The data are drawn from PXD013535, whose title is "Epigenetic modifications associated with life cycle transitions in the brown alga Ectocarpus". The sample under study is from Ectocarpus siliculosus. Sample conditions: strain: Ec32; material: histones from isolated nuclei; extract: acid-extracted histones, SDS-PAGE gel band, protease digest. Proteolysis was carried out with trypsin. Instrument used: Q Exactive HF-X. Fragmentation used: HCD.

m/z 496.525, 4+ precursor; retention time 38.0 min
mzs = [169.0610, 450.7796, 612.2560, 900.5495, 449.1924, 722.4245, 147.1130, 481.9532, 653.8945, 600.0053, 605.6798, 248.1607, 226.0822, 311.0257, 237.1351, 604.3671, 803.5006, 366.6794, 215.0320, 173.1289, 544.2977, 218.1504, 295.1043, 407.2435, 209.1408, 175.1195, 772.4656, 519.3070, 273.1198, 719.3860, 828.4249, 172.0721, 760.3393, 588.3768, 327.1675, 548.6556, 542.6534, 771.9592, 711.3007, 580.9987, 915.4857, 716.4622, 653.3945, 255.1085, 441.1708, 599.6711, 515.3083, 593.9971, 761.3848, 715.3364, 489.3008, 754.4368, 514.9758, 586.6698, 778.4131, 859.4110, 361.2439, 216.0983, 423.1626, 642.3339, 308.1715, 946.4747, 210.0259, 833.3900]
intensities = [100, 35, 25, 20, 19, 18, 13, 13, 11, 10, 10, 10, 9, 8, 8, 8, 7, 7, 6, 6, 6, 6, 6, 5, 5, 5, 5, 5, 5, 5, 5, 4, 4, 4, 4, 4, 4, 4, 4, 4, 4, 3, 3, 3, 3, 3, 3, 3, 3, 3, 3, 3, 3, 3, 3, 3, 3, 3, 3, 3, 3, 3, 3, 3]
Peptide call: AN[Ammonia-loss]GNTVHVGIHPSKVQITK
Probability: 0.65
Competing matches: ANGN[Ammonia-loss]TVHVGIHPSKVQITK (0.05)
The doubt is over which residue is modified.
Neutral mass: 1982.071 Da
Fragment annotation under the best match: 147.1130 y1 | 169.0610 b2 | 172.0721 int. GN | 209.1408 int. VH-CO | 216.0983 int. NT | 226.0822 b3 | 237.1351 int. VH | 248.1607 y2 | 255.1085 int. GNT-H2O | 273.1198 int. GNT | 308.1715 int. GIH | 361.2439 y3 | 407.2435 int. HVGI | 423.1626 b5-H2O | 441.1708 b5 | 450.7796 y8 2+ | 481.9532 y13 3+ | 489.3008 y4 | 514.9758 y14 3+ | 515.3083 y14 3+ isotope | 519.3070 y9 2+ | 548.6556 y15 3+ | 586.6698 y16 3+ | 588.3768 y5 | 604.3671 y11 2+ | 605.6798 y17 3+ | 653.3945 int. PSKVQI | 653.8945 y12 2+ | 716.4622 y6 | 722.4245 y13 2+ | 771.9592 y14 2+ | 772.4656 y14 2+ isotope | 803.5006 y7 | 833.3900 b9 | 900.5495 y8 | 946.4747 b10